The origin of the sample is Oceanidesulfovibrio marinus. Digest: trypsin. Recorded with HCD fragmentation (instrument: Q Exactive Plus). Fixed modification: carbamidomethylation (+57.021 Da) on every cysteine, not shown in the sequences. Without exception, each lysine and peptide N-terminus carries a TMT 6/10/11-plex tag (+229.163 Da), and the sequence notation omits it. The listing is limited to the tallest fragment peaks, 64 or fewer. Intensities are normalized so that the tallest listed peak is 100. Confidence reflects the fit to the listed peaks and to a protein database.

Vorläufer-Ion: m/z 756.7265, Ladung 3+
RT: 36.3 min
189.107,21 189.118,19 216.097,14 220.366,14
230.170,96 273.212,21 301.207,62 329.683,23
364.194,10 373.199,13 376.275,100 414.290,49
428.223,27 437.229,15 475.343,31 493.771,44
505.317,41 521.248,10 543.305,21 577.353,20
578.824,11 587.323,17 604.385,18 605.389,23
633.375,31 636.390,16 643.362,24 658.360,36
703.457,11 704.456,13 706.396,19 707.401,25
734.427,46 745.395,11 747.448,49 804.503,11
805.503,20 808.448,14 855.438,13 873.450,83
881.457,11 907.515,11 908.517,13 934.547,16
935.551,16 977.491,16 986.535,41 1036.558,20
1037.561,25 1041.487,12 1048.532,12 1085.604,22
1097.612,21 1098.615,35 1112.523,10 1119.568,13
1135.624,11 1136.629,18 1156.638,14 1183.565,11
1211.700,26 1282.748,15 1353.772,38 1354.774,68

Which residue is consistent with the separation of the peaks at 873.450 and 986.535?
The separation is 113.085, consistent with leucine or isoleucine (L/I) at residue mass 113.084.

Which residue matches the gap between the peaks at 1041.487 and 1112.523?
Taking the difference yields 71.036, in agreement with alanine (A), residue mass 71.037.

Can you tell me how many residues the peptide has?
A total of 16 residues.

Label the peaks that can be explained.
mz,ion
230.17,cleaved tag
376.28,y1
505.32,y2
521.25,y6^2
587.32,b3
633.38,y3
658.36,b4
734.43,y4
745.40,b5
855.44,b6-18
873.45,b6
881.46,y5
977.49,y6-64
986.54,b7
1041.49,y6
1048.53,y7-64
1085.60,b8
1112.52,y7
1119.57,y8-64
1156.64,b9
1183.57,y8

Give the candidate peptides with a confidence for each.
{"DELASQIVAACM(ox)TQEK": 0.99}
Probably mixed in: ALYETVEVK, 2+, precursor 755.45. Ions: b2 414.29, y2 475.34, b3 577.35, y3 604.39, y4 703.46, b4 706.40, y5 804.50